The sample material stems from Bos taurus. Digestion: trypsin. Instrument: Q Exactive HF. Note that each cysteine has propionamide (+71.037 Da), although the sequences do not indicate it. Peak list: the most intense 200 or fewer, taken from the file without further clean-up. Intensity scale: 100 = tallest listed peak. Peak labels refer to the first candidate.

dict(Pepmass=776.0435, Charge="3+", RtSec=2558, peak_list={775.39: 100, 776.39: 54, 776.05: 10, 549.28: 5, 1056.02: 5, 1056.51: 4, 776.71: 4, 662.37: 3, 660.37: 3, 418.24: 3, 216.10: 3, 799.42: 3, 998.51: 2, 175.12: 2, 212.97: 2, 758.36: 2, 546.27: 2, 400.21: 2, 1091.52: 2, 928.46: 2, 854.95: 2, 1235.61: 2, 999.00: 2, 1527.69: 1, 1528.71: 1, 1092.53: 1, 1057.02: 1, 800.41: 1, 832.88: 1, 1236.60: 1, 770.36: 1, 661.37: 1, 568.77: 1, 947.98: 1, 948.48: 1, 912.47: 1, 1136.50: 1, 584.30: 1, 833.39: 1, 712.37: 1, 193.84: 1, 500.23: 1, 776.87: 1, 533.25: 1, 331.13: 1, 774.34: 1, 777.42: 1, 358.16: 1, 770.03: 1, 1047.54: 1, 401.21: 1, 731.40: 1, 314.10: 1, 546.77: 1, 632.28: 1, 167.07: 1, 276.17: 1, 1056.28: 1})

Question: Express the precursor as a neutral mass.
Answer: The value is 2325.109 Da, the product of (m/z − 1.00728) and 3.

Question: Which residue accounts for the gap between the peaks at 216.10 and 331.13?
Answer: Delta = 115.03; match: aspartate (D) (residue mass 115.03).

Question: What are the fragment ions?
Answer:
ion	m/z
y_1+	175.12
y_5+	549.28
y_6+	662.37
y_7+	799.42
y_7++	400.21
y_8+	928.46
y_9+	1091.52
y_9++	546.27
y_15++	854.95
y_16++	912.47
y_17++	947.98
y_18++	998.51
y_19++	1056.02
b_2+	216.10
b_3+	331.13
b_7+	774.34
b_10++	533.25
b_11++	568.77
b_12+	1235.61
b_14+	1527.69
b_15++	832.88
b_3-NH3+	314.10
parent-H2O+++	770.03
parent+++	776.05
parent-H2O+++ M+1	770.36
y_17++ M+1	948.48
y_18++ M+1	999.00
y_19++ M+1	1056.51
y_19++ M+2	1057.02
y_9+ M+1	1092.53

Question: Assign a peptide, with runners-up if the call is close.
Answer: SQDTADRPPPAVYEHLGYGPR
Probability: 0.99

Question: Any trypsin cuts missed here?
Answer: Zero.

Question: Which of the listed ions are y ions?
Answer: y1, y5, y6, y7, y8, y9, y15, y16, y17, y18 and y19.

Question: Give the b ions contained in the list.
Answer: b2, b3, b7, b10, b11, b12, b14 and b15.

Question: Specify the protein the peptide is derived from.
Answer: Cytochrome P450 2D14 (CYP2D14, Q01361), residues 98 to 118.